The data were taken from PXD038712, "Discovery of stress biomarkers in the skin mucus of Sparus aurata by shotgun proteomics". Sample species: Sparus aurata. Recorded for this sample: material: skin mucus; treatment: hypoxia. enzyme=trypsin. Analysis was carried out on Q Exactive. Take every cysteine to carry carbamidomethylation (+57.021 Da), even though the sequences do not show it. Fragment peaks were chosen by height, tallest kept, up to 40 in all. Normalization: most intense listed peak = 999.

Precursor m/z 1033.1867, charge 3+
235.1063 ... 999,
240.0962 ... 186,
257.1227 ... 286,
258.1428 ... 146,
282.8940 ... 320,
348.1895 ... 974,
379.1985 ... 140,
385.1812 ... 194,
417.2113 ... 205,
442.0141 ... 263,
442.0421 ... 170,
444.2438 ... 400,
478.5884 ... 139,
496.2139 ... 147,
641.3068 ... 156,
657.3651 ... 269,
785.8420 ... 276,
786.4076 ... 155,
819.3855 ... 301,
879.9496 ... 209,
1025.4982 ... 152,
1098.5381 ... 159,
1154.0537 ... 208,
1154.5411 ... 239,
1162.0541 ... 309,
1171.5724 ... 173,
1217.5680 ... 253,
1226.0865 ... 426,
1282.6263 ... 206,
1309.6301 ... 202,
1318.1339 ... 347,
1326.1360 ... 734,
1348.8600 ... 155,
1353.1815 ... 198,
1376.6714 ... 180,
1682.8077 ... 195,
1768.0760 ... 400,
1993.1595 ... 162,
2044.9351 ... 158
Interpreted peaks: {"b2": 235.1063, "internal QQ": 257.1227, "y2-H2O": 258.1428, "b3": 348.1895, "internal QQQ": 385.1812, "y4": 444.2438, "y11-NH3^2": 641.3068, "y6": 657.3651, "y7": 786.4076, "y9-NH3": 1025.4982, "y19^2": 1162.0541, "y20-NH3^2": 1217.5680, "y20^2": 1226.0865, "y21^2": 1282.6263, "y22^2": 1326.1360, "y14": 1682.8077}
Sequence: AYLVSLQQQQQQQQQQQQQEGRPAEK (strong, 90%)
Formula: C129H209N43O46
Calculated mass: 3096.5337 Da
Error: +1.5 ppm
Backbone bonds with an ion: 10 of 25
Protein: non-specific serine/threonine protein kinase (TNIK, A0A671YS93)
Protein positions: 498-523